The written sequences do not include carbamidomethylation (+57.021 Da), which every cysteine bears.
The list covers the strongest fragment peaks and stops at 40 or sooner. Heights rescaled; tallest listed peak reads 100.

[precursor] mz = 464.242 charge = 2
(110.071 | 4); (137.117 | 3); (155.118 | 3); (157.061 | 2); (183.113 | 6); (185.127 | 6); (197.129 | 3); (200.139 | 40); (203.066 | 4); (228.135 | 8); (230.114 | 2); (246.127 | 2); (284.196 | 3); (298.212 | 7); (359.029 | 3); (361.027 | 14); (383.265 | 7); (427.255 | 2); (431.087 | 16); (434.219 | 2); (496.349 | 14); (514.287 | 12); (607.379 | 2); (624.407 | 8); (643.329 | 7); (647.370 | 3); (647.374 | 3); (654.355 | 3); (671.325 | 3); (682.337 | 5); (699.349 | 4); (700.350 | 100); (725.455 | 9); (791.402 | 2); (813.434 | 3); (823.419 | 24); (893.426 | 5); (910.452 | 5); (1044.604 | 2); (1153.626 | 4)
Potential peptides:
* NLGESEIR(+10) (prob. 99%)
PTMs: a heavy SILAC label on R8; Molecular formula: C31[13C]6H64N8[15N]4O15; Theoretical neutral mass: 926.4697 Da; Matched intensity: 54%; Protein's organism: Homo sapiens; Observed mass: 926.469 Da
Ion assignments: {"185.127": "y1", "200.139": "a2", "228.135": "b2", "298.212": "y2", "427.255": "y3", "514.287": "y4", "643.329": "y5", "682.337": "y6-H2O", "700.350": "y6", "813.434": "y7"}

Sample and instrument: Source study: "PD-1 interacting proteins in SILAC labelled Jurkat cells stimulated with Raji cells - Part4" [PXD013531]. The sample material stems from Homo sapiens. Jurkat-PD-1-OST cells mixed with SILAC heavy (Lys8/Arg10) Raji cells plus SEE, lysed in n-dodecyl-β-maltoside, Strep-Tactin affinity purification, trypsin digestion; Orbitrap Fusion Lumos HCD data-dependent acquisition. Sample conditions: strain: Jurkat T cells with heavy-labelled Raji B cells; material: PD-1-OST affinity-purified complexes from cell lysate; extract: Strep-Tactin affinity purification. Proteins were digested with trypsin. Spectrometer: Orbitrap Fusion Lumos. Peaks come from MaxQuant's processed lists, in which most multiply charged fragments are given as 1+.